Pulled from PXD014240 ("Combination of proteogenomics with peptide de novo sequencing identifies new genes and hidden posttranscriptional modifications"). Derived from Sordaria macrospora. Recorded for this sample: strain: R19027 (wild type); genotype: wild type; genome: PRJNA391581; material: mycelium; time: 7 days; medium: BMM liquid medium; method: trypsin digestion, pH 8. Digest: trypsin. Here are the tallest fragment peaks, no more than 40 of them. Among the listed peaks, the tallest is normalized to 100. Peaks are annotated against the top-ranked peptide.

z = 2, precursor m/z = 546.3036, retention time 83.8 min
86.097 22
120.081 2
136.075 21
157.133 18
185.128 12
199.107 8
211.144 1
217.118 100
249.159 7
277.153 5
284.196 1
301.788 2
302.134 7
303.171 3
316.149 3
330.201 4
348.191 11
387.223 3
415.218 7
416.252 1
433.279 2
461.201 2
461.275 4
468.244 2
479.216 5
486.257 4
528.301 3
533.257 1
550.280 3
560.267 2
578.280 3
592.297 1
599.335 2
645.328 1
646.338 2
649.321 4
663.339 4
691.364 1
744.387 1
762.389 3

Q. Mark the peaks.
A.
y2 +PT: 217.118
y3 +L: 330.201
b2 +AL: 185.128
b3 +Y: 348.191
b4 +L: 461.275
b6 +SD: 663.339
y2-H2O: 199.107
b6-H2O: 645.328
b7-H2O: 744.387
a2: 157.133
a4: 433.279
int(LP): 211.144
int(LY-CO): 249.159
int(LY): 277.153
int(SDV): 302.134
int(LSD): 316.149
int(LSDV): 415.218
int(YLSD): 479.216
imm L/I: 86.097
imm Y: 136.075

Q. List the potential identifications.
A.
1. ALYLSDVLPT (confidence 0.99)

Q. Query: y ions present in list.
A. y2 and y3.

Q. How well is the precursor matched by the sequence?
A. Calc. m/z 546.3028, error +1.5 ppm.